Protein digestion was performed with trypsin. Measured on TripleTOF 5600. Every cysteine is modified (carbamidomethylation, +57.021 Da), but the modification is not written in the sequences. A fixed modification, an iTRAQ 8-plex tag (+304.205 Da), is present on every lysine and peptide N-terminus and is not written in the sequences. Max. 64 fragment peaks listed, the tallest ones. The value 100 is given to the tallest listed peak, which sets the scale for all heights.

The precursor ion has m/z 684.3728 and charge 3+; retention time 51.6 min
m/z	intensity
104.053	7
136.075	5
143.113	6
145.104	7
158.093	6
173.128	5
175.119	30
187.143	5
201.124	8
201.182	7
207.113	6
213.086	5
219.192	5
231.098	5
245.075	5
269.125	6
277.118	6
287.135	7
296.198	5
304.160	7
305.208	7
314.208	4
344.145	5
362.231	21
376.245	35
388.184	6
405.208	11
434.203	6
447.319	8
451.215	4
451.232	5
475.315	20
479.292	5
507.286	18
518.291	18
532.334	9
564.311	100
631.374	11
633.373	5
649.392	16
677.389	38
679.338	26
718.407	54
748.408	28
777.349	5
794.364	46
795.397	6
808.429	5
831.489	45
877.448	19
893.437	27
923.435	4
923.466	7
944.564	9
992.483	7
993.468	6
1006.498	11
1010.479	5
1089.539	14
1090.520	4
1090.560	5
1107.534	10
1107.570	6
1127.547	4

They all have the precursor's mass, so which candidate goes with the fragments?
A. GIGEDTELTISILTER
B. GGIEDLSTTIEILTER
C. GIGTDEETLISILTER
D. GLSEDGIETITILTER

GIGTDEETLISILTER, option C. In terms of matched b and y ions, the counts are 12 for A, 7 for B, 15 for C and 7 for D.

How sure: 0.99
Fragment assignments:
175.119  y1 +R
304.160  y2 +E
405.208  y3 +T
518.291  y4 +L
631.374  y5 +I
718.407  y6 +S
831.489  y7 +I
944.564  y8 +L
362.231  b1 +G
475.315  b2 +I
532.334  b3 +G
748.408  b5 +TD
877.448  b6 +E
1006.498  b7 +E
1107.534  b8 +T
158.093  y1-NH3
287.135  y2-NH3
388.184  y3-NH3
1089.539  b8-H2O
447.319  a2
173.128  internal IS-CO
201.124  internal IS
213.086  internal ET-H2O
231.098  internal ET
245.075  internal DE
296.198  internal LIS-H2O
314.208  internal LIS
305.208  intact tag